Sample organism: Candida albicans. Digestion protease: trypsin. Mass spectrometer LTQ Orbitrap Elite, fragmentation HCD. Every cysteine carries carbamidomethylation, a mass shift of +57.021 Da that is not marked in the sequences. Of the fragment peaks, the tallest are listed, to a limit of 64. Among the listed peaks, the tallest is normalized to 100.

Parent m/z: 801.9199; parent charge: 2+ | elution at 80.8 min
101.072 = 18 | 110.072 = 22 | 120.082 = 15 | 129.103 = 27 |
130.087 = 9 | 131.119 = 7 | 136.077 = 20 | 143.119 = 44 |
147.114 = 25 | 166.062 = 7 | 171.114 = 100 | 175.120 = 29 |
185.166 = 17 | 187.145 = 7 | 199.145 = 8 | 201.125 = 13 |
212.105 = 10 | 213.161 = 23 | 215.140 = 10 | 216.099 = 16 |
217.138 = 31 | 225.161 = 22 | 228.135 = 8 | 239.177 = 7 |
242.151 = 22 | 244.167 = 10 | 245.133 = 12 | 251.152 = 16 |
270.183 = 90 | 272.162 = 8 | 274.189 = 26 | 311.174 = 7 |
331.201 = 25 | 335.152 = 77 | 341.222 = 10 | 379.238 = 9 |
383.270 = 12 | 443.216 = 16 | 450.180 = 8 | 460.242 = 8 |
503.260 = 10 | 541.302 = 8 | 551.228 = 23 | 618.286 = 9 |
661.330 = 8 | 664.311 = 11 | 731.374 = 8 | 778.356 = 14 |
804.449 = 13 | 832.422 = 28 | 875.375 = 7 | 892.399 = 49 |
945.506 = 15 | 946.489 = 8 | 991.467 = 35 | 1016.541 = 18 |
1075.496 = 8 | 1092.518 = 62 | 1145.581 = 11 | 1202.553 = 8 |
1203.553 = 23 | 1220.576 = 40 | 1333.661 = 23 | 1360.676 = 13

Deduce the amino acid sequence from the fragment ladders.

For precursor m/z 801.9199 and charge 2+: neutral mass 1601.825 Da.

y ions read from the C-terminal end; the starting point is water plus a proton (19.018):
y1 175.120: +156.102 = R
y2 335.152: +160.032 = C(+57.02)
y3 450.180: +115.028 = D
y4 551.228: +101.048 = T
y5 664.311: +113.083 = L/I
y6 778.356: +114.045 = N
y7 892.399: +114.043 = N
y8 991.467: +99.068 = V
y9 1092.518: +101.051 = T
y10 1220.576: +128.058 = Q
y11 1333.661: +113.085 = L/I
Delta mass, final y ion to intact peptide (MH+): 269.17 = a gap that could be L/I + R

With a proton (1.007) as the starting point, the b ladder from the N-terminus reads:
b2 171.114: +170.107 = a gap that could be A + V, or G + L/I
b3 270.183: +99.069 = V
b4 383.270: +113.087 = L/I

Putting the steps together: <gap 170.107>VLQTVNNLTDCR. This is not a full sequence. Mass does not tell L from I, so L stands for either.

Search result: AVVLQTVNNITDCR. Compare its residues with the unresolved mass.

170.107: AV, 170.106 by calculation
Calculated mass 1601.820 Da; observed 1601.825 Da.

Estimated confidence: 99%
Peak identities: 101.07 -> Q immonium, 143.12 -> a2, 171.11 -> b2, 175.12 -> y1, 185.17 -> int. VL-CO, 187.15 -> int. IT-CO, 199.15 -> int. VV, 201.13 -> int. TV, 213.16 -> int. VL, 215.14 -> int. IT, 228.14 -> int. NI, 242.15 -> int. LQ, 270.18 -> b3, 335.15 -> y2, 341.22 -> int. VLQ, 383.27 -> b4, 450.18 -> y3, 551.23 -> y4, 664.31 -> y5, 778.36 -> y6, 875.38 -> y7-NH3, 892.40 -> y7, 991.47 -> y8, 1075.50 -> y9-NH3, 1092.52 -> y9, 1203.55 -> y10-NH3, 1220.58 -> y10, 1333.66 -> y11
Looks chimeric with: MISQEAITLDNDVR, 2+, precursor 802.90. Ions: 245.13 -> b2, 274.19 -> y2, 503.26 -> y4, 618.29 -> y5, 731.37 -> y6, 832.42 -> y7, 945.51 -> y8, 1016.54 -> y9, 1145.58 -> y10, 1360.68 -> y12